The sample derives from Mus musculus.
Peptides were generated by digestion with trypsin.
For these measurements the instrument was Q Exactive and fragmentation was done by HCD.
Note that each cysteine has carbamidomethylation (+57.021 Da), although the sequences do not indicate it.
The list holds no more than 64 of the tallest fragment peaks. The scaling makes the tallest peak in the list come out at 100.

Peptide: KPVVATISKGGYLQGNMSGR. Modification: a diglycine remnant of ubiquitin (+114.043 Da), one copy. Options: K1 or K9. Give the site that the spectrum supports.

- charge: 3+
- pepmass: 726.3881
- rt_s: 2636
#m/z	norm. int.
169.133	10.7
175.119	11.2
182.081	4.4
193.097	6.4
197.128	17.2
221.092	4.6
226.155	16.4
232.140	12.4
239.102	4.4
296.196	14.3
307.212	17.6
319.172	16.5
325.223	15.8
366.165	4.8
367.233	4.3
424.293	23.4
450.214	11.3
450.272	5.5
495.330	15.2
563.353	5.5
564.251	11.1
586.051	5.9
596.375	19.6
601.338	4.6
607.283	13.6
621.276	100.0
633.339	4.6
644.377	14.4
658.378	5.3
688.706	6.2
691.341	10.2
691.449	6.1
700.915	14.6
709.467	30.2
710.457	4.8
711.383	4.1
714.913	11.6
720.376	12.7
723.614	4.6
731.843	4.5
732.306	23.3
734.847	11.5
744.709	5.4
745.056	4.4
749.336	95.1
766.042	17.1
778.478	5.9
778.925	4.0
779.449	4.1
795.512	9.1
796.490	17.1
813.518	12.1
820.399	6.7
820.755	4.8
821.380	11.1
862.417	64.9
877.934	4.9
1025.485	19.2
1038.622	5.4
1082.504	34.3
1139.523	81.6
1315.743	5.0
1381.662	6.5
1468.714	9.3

b4 at 424.293, b6 at 596.375 and b7 at 709.467: consistent with K9, not with K1. The modification sits at K9, so the peptide is KPVVATISK[GG]GGYLQGNMSGR.

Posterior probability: 99%
Annotation:
169.13,internal PV-CO
175.12,y1
193.10,internal GY-CO
197.13,internal PV
221.09,internal GY
226.16,b2
232.14,y2
296.20,internal PVV
307.21,b3-H2O
319.17,y3
325.22,b3
366.17,y7-H2O++
367.23,internal PVVA
424.29,b4
450.21,y4
495.33,b5
564.25,y5
596.38,b6
621.28,y6
658.38,b12++
691.34,y12++
691.45,b7-H2O
709.47,b7
714.91,b13++
720.38,prec-H2O+++
732.31,y7-NH3
734.85,y13++
749.34,y7
778.48,b8-H2O
796.49,b8
862.42,y8
1025.49,y9
1038.62,b9
1082.50,y10
1139.52,y11
1315.74,b12
1381.66,y12
1468.71,y13